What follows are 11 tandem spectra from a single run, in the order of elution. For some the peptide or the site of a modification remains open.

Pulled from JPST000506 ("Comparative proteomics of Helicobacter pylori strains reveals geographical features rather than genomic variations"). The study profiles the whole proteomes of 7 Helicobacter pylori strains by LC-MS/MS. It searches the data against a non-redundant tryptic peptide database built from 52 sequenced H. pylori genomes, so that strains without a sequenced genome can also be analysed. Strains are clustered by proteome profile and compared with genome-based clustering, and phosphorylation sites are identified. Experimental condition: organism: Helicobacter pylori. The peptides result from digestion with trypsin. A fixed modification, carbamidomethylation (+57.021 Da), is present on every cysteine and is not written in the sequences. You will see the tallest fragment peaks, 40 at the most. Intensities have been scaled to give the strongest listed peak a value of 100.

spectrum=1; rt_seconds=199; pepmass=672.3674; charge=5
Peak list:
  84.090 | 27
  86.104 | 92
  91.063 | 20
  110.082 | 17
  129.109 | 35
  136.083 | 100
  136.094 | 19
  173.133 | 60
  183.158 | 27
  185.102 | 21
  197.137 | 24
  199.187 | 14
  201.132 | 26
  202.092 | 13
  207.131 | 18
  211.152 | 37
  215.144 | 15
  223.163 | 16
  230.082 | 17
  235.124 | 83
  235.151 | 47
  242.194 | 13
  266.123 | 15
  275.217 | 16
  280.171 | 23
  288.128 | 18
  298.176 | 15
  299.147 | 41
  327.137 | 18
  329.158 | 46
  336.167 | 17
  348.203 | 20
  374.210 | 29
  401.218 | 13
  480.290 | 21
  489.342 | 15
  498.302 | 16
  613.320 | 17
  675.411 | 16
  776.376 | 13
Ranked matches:
#1 SLITTPIYYVNDVPHIGHAYTTLIADTLKK (60%)
Ions assigned:
| m/z | ion |
|---|---|
| 173.13 | a(2) |
| 275.22 | y(2) |
| 489.34 | y(4) |
| 498.30 | b(5)-H2O |
| 675.41 | y(6) |

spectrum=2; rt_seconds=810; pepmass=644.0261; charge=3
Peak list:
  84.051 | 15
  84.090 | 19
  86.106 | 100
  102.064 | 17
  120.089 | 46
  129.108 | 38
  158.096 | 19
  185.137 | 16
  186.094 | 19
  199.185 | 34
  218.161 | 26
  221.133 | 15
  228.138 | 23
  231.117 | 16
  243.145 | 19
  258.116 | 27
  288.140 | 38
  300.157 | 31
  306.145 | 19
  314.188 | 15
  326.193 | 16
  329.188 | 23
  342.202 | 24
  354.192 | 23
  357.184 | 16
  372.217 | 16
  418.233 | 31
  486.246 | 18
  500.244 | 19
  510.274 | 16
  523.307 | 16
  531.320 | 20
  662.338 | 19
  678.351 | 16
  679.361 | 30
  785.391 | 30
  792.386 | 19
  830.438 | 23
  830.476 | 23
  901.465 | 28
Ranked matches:
#1 FTGVGGQGVLLAGEILAEAK (90%)
Order not shown by the fragments: F1-G3, V4-L11, G13-I15, A17-K20
Ions assigned:
| m/z | ion |
|---|---|
| 221.13 | a(2) |
| 231.12 | b(2)-H2O |
| 288.14 | b(3)-H2O |
| 300.16 | internal GEI |
| 306.15 | b(3) |
| 314.19 | y(6)-NH3++ |
| 329.19 | y(3)-H2O |
| 418.23 | y(4) |
| 531.32 | y(5) |
| 785.39 | b(9)-H2O |
| 830.48 | y(8) |
| 901.47 | y(9) |

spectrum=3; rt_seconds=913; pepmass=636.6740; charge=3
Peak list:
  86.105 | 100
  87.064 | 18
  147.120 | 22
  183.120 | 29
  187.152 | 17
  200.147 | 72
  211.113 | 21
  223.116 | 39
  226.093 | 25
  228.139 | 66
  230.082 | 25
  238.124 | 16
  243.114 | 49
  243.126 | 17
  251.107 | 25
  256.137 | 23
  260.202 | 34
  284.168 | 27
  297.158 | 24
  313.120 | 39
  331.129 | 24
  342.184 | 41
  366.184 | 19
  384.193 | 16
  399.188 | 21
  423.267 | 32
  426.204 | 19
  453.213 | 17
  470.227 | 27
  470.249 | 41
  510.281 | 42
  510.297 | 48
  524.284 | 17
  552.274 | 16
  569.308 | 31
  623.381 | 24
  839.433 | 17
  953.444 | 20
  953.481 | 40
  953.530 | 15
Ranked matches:
#1 NLNQVSSVINDTISYLK (99%)
Order not shown by the fragments: N1-L2, S6-I9, D11-T12, L16-K17
Ions assigned:
| m/z | ion |
|---|---|
| 200.15 | a(2) |
| 211.11 | b(2)-NH3 |
| 228.14 | b(2) |
| 230.08 | internal ND |
| 243.11 | internal NQ |
| 251.11 | internal SY |
| 260.20 | y(2) |
| 313.12 | internal NDT-H2O |
| 331.13 | internal NDT |
| 342.18 | b(3) |
| 423.27 | y(3) |
| 453.21 | b(4)-NH3 |
| 470.23 | b(4) |
| 510.30 | y(4) |
| 552.27 | b(5)-NH3 |
| 569.31 | b(5) |
| 623.38 | y(5) |
| 839.43 | y(7) |
| 953.48 | y(8) |

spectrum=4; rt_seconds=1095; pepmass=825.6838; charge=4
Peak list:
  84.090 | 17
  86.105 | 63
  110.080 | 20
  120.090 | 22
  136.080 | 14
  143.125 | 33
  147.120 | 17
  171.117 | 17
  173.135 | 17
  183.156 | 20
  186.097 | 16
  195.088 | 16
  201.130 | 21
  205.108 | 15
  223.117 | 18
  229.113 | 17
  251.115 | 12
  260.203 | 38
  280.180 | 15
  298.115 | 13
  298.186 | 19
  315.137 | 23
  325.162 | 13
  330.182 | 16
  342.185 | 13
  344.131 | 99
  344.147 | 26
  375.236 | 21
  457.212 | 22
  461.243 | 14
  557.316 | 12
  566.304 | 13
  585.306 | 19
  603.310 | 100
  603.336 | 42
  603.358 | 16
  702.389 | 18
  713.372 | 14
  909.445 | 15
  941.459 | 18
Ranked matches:
#1 GLGNLFSLVHESQKPISYLSIGQEVPMDLK (60%)
Ions assigned:
| m/z | ion |
|---|---|
| 136.08 | immonium Y |
| 143.13 | a(2) |
| 147.12 | y(1) |
| 171.12 | b(2) |
| 260.20 | y(2) |
| 298.19 | internal PIS |
| 315.14 | internal GQE |
| 325.16 | b(4)-NH3 |
| 342.19 | b(4) |
| 344.13 | internal PMD |
| 375.24 | y(3) |
| 461.24 | internal PISY |
| 585.31 | b(6)-NH3 |
| 603.31 | y(5) |
| 603.34 | b(17)+++ |
| 702.39 | y(6) |
| 941.46 | y(8)-H2O |

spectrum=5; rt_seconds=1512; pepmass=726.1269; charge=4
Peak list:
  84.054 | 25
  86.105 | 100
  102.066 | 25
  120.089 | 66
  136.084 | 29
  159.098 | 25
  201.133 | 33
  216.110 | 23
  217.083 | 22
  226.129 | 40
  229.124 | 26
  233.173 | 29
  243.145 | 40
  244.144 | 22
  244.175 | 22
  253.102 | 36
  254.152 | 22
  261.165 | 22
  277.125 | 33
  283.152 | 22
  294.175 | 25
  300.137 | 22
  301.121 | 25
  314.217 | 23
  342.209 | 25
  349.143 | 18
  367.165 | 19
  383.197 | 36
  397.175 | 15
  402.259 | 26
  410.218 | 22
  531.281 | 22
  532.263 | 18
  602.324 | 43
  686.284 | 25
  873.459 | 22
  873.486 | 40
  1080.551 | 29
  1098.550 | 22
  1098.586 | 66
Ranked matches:
#1 IFESQMLNGEIEVVLTPQGTLAENLR (60%)
Ions assigned:
| m/z | ion |
|---|---|
| 233.17 | a(2) |
| 243.15 | b(2)-H2O |
| 261.17 | b(2) |
| 342.21 | internal IEV |
| 402.26 | y(3) |
| 531.28 | y(4) |
| 602.32 | y(5) |
| 873.49 | y(8) |
| 1080.55 | y(10)-H2O |
| 1098.59 | y(10) |

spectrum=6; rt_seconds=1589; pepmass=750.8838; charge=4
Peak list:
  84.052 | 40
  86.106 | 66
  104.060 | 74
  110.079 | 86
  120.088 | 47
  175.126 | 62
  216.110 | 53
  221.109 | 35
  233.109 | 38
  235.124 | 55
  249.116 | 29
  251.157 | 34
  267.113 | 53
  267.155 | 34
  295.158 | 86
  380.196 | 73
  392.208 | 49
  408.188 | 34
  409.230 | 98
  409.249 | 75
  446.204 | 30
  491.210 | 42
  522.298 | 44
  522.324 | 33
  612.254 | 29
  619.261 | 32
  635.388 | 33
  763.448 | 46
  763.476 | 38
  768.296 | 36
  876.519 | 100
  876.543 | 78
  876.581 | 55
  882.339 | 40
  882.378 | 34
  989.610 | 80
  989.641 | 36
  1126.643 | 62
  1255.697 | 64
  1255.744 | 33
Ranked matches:
#1 MEQNHQNLQSQFFIEHILQILPHR (90%)
Source protein: 3-hydroxyacyl-[acyl-carrier-protein] dehydratase FabZ (fabZ, A0A0J8JTU1) | Residues: 1-24 | Organism: Helicobacter pylori | Order not shown by the fragments: M1-Q6, L8-I14, P22-H23
Ions assigned:
| m/z | ion |
|---|---|
| 175.13 | y(1) |
| 295.16 | y(2)-NH3 |
| 392.21 | y(3)-NH3 |
| 409.23 | y(3) |
| 522.32 | y(4) |
| 635.39 | y(5) |
| 763.45 | y(6) |
| 768.30 | b(6) |
| 876.54 | y(7) |
| 882.34 | b(7) |
| 989.61 | y(8) |
| 1126.64 | y(9) |
| 1255.74 | y(10) |

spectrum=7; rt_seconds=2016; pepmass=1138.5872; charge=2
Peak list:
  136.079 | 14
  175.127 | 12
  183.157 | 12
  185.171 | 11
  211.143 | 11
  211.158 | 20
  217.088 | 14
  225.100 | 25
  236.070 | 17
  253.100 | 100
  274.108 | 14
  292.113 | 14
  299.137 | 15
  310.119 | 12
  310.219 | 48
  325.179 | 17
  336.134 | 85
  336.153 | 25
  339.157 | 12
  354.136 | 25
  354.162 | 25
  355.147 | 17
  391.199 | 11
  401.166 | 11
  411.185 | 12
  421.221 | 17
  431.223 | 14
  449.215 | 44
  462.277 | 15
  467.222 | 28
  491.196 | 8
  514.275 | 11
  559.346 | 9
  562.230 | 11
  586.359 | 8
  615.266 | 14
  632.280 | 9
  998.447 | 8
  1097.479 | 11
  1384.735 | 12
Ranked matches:
#1 DHTLLPLVLYNVSGEYAMLK (60%)
Ions assigned:
| m/z | ion |
|---|---|
| 136.08 | immonium Y |
| 211.14 | internal LP |
| 225.10 | a(2) |
| 253.10 | b(2) |
| 274.11 | internal SGE |
| 336.13 | b(3)-H2O |
| 354.14 | b(3) |
| 391.20 | internal LYN |
| 449.22 | b(4)-H2O |
| 462.28 | y(4) |
| 467.22 | b(4) |
| 586.36 | internal PLVLY |

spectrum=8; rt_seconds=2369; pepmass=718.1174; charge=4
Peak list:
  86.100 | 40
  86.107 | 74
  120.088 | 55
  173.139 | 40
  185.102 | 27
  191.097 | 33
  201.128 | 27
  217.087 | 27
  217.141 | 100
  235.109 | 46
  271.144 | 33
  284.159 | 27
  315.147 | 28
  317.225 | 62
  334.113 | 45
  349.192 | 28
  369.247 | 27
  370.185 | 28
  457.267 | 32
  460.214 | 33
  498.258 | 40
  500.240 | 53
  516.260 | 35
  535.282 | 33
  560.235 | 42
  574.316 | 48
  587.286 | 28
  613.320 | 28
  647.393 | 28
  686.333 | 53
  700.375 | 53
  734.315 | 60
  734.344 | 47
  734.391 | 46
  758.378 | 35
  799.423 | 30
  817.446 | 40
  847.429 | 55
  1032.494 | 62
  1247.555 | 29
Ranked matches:
#1 LPSVSFSVVSM[+15.9949]DLPFSQGQICGAEGIK (60%)
Ions assigned:
| m/z | ion |
|---|---|
| 284.16 | internal PSV |
| 317.23 | y(3) |
| 460.21 | internal PFSQ |
| 574.32 | y(6) |
| 613.32 | b(6)-H2O |
| 700.38 | b(7)-H2O |
| 734.34 | y(7) |
| 799.42 | b(8)-H2O |
| 817.45 | b(8) |
| 847.43 | y(8) |
| 1032.49 | y(10) |
| 1247.56 | b(12)-H2O |

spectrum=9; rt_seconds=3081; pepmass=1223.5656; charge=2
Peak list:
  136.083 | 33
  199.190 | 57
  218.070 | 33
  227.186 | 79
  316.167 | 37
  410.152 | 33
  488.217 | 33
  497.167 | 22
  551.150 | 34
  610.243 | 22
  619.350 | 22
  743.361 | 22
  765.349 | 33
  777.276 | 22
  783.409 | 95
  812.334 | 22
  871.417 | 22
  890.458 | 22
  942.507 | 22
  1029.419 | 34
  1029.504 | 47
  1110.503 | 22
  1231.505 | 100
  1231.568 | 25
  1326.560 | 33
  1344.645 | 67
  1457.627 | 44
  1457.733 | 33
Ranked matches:
#1 ILVCGMSDILLSDMDYSLSSAR (90%)
Order not shown by the fragments: V3-I9, S12-D13, M14-D15, Y16-R22
Ions assigned:
| m/z | ion |
|---|---|
| 199.19 | a(2) |
| 227.19 | b(2) |
| 316.17 | y(3)-NH3 |
| 410.15 | internal MDY |
| 743.36 | b(7)-H2O |
| 783.41 | y(7) |
| 1029.50 | y(9) |
| 1110.50 | y(20)++ |
| 1231.51 | y(11) |
| 1326.56 | y(12)-H2O |
| 1344.65 | y(12) |
| 1457.73 | y(13) |

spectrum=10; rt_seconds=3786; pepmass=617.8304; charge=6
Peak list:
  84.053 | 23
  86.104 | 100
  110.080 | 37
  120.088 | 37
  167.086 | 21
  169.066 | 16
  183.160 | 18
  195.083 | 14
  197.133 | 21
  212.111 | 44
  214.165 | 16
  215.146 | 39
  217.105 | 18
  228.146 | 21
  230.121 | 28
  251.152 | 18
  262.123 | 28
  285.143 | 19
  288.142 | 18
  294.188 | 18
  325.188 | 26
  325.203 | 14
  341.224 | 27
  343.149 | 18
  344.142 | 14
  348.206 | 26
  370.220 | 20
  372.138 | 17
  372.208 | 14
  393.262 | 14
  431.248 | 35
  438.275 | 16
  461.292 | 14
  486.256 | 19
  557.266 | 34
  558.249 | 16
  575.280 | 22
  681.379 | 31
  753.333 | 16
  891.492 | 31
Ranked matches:
#1 EIFNAPLNIIANPNCSTIQMTQILNPLHLHFK (60%)
Ions assigned:
| m/z | ion |
|---|---|
| 215.15 | a(2) |
| 294.19 | y(2) |
| 325.19 | internal PLN |
| 348.21 | internal PLH |
| 372.14 | internal PNC |
| 431.25 | y(3) |
| 438.28 | internal PLNI |
| 461.29 | internal PLHL |
| 557.27 | b(5)-H2O |
| 558.25 | b(5)-NH3 |
| 575.28 | b(5) |
| 681.38 | y(5) |
| 891.49 | y(7) |

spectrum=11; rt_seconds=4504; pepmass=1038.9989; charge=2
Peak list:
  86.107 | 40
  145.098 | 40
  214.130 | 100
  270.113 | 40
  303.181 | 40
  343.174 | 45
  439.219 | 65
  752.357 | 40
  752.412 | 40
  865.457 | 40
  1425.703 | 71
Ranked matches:
#1 AAAFYQALDNFISQYAQR (60%)
Ions assigned:
| m/z | ion |
|---|---|
| 303.18 | y(2) |
| 343.17 | b(4)-H2O |
| 752.36 | y(6) |
| 865.46 | y(7) |
| 1425.70 | y(12) |